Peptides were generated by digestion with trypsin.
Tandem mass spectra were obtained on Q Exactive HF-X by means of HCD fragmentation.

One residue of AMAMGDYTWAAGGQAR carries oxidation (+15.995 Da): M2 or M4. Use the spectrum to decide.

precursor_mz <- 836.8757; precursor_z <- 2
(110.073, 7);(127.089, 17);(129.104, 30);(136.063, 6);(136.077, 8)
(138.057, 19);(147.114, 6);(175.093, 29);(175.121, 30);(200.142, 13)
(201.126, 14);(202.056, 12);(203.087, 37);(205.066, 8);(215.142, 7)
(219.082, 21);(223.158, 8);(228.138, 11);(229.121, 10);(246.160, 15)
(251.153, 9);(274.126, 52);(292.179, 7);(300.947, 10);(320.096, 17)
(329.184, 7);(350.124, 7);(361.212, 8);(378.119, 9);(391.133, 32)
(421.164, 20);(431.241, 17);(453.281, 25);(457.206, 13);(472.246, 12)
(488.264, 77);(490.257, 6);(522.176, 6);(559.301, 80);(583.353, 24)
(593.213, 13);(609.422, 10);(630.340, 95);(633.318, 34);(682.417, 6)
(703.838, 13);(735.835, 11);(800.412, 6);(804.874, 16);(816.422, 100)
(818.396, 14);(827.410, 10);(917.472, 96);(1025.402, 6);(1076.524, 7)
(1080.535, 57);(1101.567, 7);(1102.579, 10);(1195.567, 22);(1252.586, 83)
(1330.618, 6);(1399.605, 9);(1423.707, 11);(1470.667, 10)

Placement on M4 fits b2 at 203.087, b3 at 274.126 and y14^2+ at 735.835; placement on M2 does not. Assigned site M4: AMAM(ox)GDYTWAAGGQAR.

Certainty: 0.99
Ion assignments:
* 136.077 = Imm-Y
* 175.093 = a2
* 175.121 = y1
* 203.087 = b2
* 205.066 = internal M(ox)G
* 219.082 = internal AM(ox)
* 246.160 = y2
* 274.126 = b3
* 320.096 = internal M(ox)GD
* 350.124 = internal MAM(ox)
* 391.133 = internal AM(ox)GD
* 421.164 = b4
* 431.241 = y4
* 488.264 = y5
* 559.301 = y6
* 593.213 = b6
* 630.340 = y7
* 703.838 = y14-CH4SO^2+
* 735.835 = y14^2+
* 804.874 = p-CH4SO^2+
* 816.422 = y8
* 917.472 = y9
* 1025.402 = b9-H2O
* 1080.535 = y10
* 1195.567 = y11
* 1252.586 = y12
* 1470.667 = y14